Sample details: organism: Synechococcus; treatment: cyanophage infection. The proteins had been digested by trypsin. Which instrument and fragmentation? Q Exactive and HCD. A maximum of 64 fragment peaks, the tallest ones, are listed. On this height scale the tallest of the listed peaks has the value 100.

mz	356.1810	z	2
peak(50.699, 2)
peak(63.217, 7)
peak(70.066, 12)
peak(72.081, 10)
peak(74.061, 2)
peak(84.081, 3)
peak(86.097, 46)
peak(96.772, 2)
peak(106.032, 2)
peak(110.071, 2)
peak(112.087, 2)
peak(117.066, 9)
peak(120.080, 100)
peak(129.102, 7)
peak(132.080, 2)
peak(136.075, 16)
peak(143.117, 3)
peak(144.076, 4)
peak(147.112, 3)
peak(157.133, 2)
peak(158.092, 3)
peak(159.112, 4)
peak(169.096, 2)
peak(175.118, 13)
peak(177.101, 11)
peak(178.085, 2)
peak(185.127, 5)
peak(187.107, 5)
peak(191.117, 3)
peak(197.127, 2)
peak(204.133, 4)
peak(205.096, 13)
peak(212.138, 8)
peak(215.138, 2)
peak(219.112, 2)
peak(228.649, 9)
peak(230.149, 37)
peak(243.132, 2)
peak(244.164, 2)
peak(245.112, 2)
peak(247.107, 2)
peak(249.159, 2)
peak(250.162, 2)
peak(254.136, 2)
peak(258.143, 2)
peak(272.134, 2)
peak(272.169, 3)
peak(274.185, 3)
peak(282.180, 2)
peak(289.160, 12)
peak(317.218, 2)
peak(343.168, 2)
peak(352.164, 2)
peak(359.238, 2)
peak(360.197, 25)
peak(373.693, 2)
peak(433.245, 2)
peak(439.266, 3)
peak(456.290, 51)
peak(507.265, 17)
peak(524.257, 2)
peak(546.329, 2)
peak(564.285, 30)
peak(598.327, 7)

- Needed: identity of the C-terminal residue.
  Arginine [R].

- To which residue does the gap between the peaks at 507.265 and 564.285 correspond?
  Gap 57.020: glycine (G), residue mass 57.021.

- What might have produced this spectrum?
  FGFAGGR (confidence 98%)

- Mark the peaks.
  112.087 (imm(R-NH3)), 120.080 (imm(F)), 158.092 (y1-NH3), 175.118 (y1), 177.101 (a2), 191.117 (int FA-CO), 205.096 (b2), 219.112 (int FA), 254.136 (y5++), 272.134 (y3-NH3), 289.160 (y3), 343.168 (y4-NH3), 352.164 (b3), 360.197 (y4), 507.265 (y5), 564.285 (y6)